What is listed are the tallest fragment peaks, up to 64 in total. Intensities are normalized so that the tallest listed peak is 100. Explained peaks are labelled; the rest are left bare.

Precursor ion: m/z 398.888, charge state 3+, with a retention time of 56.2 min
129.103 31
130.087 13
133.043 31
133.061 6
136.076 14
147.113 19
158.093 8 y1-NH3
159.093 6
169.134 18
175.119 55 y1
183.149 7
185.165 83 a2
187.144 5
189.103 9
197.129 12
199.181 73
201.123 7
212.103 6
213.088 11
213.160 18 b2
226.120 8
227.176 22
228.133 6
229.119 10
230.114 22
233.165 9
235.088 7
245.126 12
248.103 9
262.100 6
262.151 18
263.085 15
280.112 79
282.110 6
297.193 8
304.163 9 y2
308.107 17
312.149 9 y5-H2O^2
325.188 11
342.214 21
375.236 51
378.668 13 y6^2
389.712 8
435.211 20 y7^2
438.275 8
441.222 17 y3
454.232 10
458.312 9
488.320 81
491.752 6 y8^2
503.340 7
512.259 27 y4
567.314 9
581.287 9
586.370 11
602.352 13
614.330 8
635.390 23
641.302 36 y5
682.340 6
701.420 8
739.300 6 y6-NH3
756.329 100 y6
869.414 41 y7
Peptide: VILLDEAHER, 0.95
Modifications: none
Formula: C52H87N15O17
Matched intensity: 36%
Bonds covered: 8 of 9

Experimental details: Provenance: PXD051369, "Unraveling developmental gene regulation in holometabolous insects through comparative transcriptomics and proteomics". The biological material was derived from Bombyx mori. Sample conditions: material: whole animal; time: pupa, day 3 post-pupation; stage: pupa. Proteins were proteolysed with trypsin. The instrument in this experiment was Orbitrap Exploris 480; ions were fragmented by HCD.